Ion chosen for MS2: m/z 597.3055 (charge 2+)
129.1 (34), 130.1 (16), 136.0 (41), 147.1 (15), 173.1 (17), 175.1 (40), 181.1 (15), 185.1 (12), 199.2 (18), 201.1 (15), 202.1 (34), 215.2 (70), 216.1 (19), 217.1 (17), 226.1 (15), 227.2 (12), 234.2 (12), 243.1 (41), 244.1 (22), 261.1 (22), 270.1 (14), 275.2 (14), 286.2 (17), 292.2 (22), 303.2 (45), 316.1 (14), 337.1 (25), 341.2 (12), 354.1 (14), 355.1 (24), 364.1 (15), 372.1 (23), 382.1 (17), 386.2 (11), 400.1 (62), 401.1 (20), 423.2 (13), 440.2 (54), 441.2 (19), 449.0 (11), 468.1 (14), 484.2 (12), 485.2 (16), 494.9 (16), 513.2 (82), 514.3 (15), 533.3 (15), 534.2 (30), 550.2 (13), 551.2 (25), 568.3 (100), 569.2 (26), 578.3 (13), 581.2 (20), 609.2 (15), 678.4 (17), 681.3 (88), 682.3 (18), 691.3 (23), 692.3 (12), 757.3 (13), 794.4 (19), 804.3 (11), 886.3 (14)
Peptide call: (-17.03)-QSSNLIQHQR
P(correct): 99%
Mods: ammonia loss on the N-terminus
Calculated mass: 1192.5949 Da
Error: +1.3 ppm
From protein: Zinc finger protein 22 (Znf22, Q9ERU3)
Protein positions: 122-131
Observed mass: 1192.596 Da
Order not fixed by the main ion series: Q1-S2, S3-N4
Marked peaks:
129.1 34 ?
130.1 16 ?
136.0 41 ?
147.1 15 ?
173.1 17 ?
175.1 40 y_1
181.1 15 b_2-H2O
185.1 12 ?
199.2 18 b_2
201.1 15 ?
202.1 34 ?
215.2 70 ?
216.1 19 ?
217.1 17 ?
226.1 15 ?
227.2 12 ?
234.2 12 ?
243.1 41 ?
244.1 22 ?
261.1 22 ?
270.1 14 ?
275.2 14 ?
286.2 17 b_3 or y_2-NH3
292.2 22 ?
303.2 45 y_2
316.1 14 ?
337.1 25 ?
341.2 12 y_5++
354.1 14 ?
355.1 24 ?
364.1 15 ?
372.1 23 a_4
382.1 17 b_4-H2O
386.2 11 ?
400.1 62 b_4
401.1 20 b_4 M+1
423.2 13 y_3-NH3
440.2 54 y_3
441.2 19 y_3 M+1
449.0 11 ?
468.1 14 ?
484.2 12 ?
485.2 16 ?
494.9 16 ?
513.2 82 b_5
514.3 15 b_5 M+1
533.3 15 ?
534.2 30 ?
550.2 13 y_4-H2O
551.2 25 y_4-NH3
568.3 100 y_4
569.2 26 y_4 M+1
578.3 13 ?
581.2 20 ?
609.2 15 b_6-NH3
678.4 17 ?
681.3 88 y_5
682.3 18 y_5 M+1
691.3 23 ?
692.3 12 ?
757.3 13 ?
794.4 19 y_6
804.3 11 ?
886.3 14 ?

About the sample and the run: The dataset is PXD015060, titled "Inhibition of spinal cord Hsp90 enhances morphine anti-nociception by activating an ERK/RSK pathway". Sampled organism(s): Mus musculus. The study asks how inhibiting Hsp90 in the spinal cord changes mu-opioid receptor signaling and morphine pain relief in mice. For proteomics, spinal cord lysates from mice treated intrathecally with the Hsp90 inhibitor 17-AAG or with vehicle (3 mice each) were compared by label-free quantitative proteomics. The mass spectrometer used for acquisition was Orbitrap Fusion Lumos. MS2 resolution: low (0.5 m/z tolerance).